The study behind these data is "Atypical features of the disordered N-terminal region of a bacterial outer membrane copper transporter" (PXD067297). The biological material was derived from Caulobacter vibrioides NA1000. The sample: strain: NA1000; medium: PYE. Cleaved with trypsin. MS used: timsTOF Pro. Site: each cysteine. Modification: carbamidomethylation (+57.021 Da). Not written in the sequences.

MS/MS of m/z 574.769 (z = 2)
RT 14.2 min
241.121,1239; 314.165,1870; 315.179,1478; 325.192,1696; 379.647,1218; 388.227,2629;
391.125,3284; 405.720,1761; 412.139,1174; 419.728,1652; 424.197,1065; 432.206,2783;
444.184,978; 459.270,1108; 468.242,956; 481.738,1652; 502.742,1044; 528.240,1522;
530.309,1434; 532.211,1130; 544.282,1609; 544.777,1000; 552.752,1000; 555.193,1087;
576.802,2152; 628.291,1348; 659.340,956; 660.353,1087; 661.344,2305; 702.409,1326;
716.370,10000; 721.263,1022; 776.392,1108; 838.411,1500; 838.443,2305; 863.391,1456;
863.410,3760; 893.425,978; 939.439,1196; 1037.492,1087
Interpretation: DAVM(+15.99)GEAAAAAR (confident)
Mods: oxidation on M4
Chemical formula: C45H77N15O18S
Theoretical neutral mass: 1147.5292 Da
Explained intensity: 35%
Bonds covered: 7 of 11
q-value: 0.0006
Protein: precorrin-2 dehydrogenase (CCNA_00024, A0A0H3C2J6)
Location: 163-174
Organism: Caulobacter vibrioides
Precursor neutral mass: 1147.523 Da
Stretches of unproven order: D1-A2, A9-R12
Fragment matches: 716.370 [y(8)] | 863.410 [y(9)] | 432.206 [y(9)++] | 388.227 [y(4)] | 481.738 [y(10)++] | 530.309 [y(6)] | 459.270 [y(5)] | 659.340 [y(7)]